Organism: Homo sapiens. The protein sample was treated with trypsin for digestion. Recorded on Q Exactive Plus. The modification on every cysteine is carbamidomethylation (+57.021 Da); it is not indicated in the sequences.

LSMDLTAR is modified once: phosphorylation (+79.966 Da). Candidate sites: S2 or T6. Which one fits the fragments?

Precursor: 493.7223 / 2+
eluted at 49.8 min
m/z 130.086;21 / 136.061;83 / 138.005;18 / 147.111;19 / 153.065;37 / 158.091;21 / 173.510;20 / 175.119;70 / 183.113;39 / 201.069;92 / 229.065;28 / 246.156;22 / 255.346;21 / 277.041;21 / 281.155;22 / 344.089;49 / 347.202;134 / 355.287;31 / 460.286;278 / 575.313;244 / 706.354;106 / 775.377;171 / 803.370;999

Position of the modification: S2. Written out: LS[Phospho]MDLTAR. What is seen for y3 at 347.202, y4 at 460.286 and y5 at 575.313 fits S2 and does not fit T6.

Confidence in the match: confident, 99%
Fragment ions:
y1-NH3 158.091
y1 175.119
b2-H3PO4 183.113
y2 246.156
y3 347.202
y4 460.286
y5 575.313
y6 706.354
y7-H3PO4 775.377